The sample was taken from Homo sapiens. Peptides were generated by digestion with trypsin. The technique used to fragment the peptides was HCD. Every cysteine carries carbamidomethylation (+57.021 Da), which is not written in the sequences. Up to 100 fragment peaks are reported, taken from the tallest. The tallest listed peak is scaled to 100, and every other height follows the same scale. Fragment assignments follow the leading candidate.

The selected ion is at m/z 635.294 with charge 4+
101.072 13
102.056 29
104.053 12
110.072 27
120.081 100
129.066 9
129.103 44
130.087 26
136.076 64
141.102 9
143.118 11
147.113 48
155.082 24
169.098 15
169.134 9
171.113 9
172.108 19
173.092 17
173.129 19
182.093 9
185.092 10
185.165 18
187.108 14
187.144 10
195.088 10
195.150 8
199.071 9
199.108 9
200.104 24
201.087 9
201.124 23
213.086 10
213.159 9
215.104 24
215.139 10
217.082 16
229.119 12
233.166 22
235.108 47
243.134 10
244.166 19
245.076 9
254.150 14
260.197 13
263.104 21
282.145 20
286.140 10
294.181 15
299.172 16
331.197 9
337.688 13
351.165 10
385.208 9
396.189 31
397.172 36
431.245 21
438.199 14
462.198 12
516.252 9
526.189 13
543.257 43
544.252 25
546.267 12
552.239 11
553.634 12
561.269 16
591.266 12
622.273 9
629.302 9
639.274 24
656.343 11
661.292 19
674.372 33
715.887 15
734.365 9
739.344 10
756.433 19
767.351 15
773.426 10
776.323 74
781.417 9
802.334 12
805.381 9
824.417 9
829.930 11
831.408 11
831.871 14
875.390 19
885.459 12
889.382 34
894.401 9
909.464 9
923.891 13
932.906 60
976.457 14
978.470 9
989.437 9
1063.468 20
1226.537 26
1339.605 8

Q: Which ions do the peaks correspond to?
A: 147.113 y1 +K, 294.181 y2 +F, 431.245 y3 +H, 546.267 y4 +D, 661.292 y5 +D, 776.323 y6 +D, 875.390 y7 +V, 438.199 y7^2, 1063.468 y9 +ST, 1226.537 y10 +Y, 1339.605 y11 +I, 767.351 y13^2 +GH, 831.871 y14^2 +E, 889.382 y15^2 +N[+0.9840], 932.906 y16^2 +S, 622.273 y16^3, 989.437 y17^2 +L, 200.104 b2 +QA, 299.172 b3 +V, 561.269 b5 +DF, 129.103 y1-H2O, 130.087 y1-NH3, 923.891 y16-H2O^2, 182.093 b2-H2O, 282.145 b3-NH3, 396.189 b4-H2O, 397.172 b4-NH3, 543.257 b5-H2O, 656.343 b6-H2O, 591.266 b11-H2O^2, 101.072 a1, 172.108 a2, 143.118 internal AV-CO, 171.113 internal AV, 173.129 internal LS-CO, 187.108 internal VD-CO, 195.088 internal GH, 201.124 internal LS, 215.104 internal VD, 217.082 internal N[+0.9840]E-CO, 235.108 internal DF-CO, 245.076 internal N[+0.9840]E, 263.104 internal DF, 286.140 internal AVD, 102.056 imm. E, 110.072 imm. H, 120.081 imm. F, 136.076 imm. Y

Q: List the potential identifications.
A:
- QAVDFLSN[+0.9840]EGHIYSTVDDDHFK 0.99

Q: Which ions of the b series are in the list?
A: b2, b3 and b5.